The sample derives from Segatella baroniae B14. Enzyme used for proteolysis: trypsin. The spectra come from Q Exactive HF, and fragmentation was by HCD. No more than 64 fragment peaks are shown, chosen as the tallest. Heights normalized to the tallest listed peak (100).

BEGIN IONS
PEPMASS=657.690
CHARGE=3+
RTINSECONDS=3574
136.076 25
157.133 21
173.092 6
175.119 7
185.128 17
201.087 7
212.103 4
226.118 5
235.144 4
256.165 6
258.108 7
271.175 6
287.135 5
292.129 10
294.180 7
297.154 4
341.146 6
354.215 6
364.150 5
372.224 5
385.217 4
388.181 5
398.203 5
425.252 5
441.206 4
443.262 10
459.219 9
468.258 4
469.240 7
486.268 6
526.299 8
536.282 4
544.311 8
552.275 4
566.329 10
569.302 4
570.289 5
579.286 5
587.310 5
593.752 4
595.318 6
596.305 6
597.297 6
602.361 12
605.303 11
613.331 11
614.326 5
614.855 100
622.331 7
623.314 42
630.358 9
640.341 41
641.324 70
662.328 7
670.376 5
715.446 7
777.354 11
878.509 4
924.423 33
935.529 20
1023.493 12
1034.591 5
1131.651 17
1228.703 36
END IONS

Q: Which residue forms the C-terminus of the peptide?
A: Arginine (R)

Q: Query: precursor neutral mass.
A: Evaluating 3 × (m/z − 1.00728) gives 1970.048 Da.

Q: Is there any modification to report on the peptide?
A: No modification to report.

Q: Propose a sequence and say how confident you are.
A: ALAEGATEPPVGYIGEIKR - confident

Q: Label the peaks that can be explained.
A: 175.12 = y(1); 602.36 = y(5); 715.45 = y(6); 878.51 = y(7); 935.53 = y(8); 1034.59 = y(9); 1131.65 = y(10); 566.33 = y(10)²⁺; 1228.70 = y(11); 614.86 = y(11)²⁺; 185.13 = b(2); 256.17 = b(3); 670.38 = y(12)-H2O²⁺; 596.31 = b(7)-H2O; 157.13 = a(2); 258.11 = AEG internal; 294.18 = PPV internal; 136.08 = immonium Y

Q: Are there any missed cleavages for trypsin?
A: 1, C-terminal to K18.